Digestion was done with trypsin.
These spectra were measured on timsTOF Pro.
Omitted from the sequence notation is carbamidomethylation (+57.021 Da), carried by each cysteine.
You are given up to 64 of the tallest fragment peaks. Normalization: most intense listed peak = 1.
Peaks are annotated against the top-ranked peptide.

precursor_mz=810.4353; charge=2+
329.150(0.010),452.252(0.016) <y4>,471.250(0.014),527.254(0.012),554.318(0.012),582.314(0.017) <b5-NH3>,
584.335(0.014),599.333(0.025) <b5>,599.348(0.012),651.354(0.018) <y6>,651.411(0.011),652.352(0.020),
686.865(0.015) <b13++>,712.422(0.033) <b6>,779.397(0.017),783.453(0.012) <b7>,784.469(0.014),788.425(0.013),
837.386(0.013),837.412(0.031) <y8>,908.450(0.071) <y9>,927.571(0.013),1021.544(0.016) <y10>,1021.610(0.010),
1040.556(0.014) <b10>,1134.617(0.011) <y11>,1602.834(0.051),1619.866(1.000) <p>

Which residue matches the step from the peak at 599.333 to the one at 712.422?
That is a gap of 113.089, so it matches leucine or isoleucine (L/I) (residue mass 113.084).

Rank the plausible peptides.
{"KLDELLAGEAQGFTK": 0.99}

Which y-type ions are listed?
y4, y6, y8, y9, y10 and y11.

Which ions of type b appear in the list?
b5, b6, b7, b10 and b13.

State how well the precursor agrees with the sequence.
The expected m/z is 810.4356, making the error -0.4 ppm.

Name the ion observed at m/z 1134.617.
At m/z 1134.617: y11, corresponding to the last 11 residues (LLAGEAQGFTK), charge 1+.